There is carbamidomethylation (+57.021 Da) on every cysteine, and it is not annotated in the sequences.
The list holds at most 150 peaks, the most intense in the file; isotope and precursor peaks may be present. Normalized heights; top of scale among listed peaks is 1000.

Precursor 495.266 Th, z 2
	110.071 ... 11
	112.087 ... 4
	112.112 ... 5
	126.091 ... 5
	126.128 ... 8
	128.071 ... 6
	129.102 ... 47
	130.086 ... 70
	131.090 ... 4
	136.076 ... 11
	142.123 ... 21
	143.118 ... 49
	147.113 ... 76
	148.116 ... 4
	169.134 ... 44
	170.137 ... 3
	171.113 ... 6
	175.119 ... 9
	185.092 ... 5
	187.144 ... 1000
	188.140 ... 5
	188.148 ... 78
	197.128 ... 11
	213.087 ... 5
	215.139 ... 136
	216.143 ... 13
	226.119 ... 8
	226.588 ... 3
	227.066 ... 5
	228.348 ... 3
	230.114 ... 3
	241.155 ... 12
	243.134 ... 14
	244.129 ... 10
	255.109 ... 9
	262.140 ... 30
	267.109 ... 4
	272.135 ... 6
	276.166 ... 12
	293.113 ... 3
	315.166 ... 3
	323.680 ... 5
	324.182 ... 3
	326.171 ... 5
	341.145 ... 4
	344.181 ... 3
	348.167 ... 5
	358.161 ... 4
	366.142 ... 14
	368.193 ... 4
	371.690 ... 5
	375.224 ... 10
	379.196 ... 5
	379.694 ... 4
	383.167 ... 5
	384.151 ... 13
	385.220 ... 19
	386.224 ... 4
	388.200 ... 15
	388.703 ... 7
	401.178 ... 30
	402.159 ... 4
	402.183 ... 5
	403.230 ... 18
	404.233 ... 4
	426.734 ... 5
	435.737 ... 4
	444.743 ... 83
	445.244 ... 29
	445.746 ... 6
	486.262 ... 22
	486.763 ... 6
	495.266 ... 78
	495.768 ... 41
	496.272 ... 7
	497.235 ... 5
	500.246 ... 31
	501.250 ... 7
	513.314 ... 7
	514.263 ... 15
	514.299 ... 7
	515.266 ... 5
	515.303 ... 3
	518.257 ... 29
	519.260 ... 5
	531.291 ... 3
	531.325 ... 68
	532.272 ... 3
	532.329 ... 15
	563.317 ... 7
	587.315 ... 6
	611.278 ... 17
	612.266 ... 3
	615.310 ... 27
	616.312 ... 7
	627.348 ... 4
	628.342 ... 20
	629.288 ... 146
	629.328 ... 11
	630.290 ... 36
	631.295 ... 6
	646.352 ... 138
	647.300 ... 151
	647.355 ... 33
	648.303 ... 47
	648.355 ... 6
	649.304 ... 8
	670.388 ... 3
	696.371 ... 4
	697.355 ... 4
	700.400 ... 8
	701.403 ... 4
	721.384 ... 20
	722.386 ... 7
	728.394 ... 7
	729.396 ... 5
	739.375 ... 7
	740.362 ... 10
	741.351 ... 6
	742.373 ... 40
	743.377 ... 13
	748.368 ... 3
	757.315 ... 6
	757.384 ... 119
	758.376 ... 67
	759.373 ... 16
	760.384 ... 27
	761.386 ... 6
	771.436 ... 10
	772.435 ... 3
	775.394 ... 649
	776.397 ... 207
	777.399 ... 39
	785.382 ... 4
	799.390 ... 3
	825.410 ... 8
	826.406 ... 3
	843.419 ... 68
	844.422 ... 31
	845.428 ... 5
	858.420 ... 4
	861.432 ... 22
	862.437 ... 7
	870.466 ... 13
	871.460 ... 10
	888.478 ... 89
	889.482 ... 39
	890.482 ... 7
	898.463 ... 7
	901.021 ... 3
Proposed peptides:
* TIEDLRDK 0.50
* TIDELRDK 0.25
The peaks leave doubt about the order of one residue pair.
Observed mass: 988.517 Da
Peaks accounted for, assuming the first: y1 = 147.113; y2 = 262.140; y4 = 531.325; y5 = 646.352; y5²⁺ = 323.680; y6 = 775.394; y6²⁺ = 388.200; y7 = 888.478; y7²⁺ = 444.743; b2 = 215.139; b3 = 344.181; b6 = 728.394; b7 = 843.419; y1-H2O = 129.102; y1-NH3 = 130.086; y2-H2O = 244.129; y4-H2O = 513.314; y4-NH3 = 514.299; y5-H2O = 628.342; y5-NH3 = 629.328; y5-NH3²⁺ = 315.166; y6-H2O = 757.384; y6-H2O²⁺ = 379.196; y7-H2O = 870.466; y7-H2O²⁺ = 435.737; b2-H2O = 197.128; b3-H2O = 326.171; b7-H2O = 825.410; a2 = 187.144; a6 = 700.400; p-H2O²⁺ = 486.262; p²⁺ = 495.266; internal-IE = 243.134; internal-RD = 272.135; internal-IED = 358.161; internal-DLR = 385.220; internal-DLRD = 500.246; internal-EDLR = 514.263; R-NH3 immonium = 112.087; y1-NH3 M+1 = 131.090; y1 M+1 = 148.116; a2 M+1 = 188.148; b2 M+1 = 216.143; y5²⁺ M+1 = 324.182; y6-H2O²⁺ M+1 = 379.694; internal-DLR M+1 = 386.224; y6²⁺ M+1 = 388.703; y7²⁺ M+1 = 445.244; y7²⁺ M+2 = 445.746; p-H2O²⁺ M+1 = 486.763; p²⁺ M+1 = 495.768; p²⁺ M+2 = 496.272; internal-DLRD M+1 = 501.250; internal-EDLR M+1 = 515.266; y4-NH3 M+1 = 515.303; y4 M+1 = 532.329; y5 M+1 = 647.355; y5 M+2 = 648.355; a6 M+1 = 701.403; b6 M+1 = 729.396; y6 M+1 = 776.397; y6 M+2 = 777.399; b7-H2O M+1 = 826.406; b7 M+1 = 844.422; b7 M+2 = 845.428; y7 M+1 = 889.482; y7 M+2 = 890.482

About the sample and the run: enzyme=trypsin. Instrument of acquisition: Q Exactive.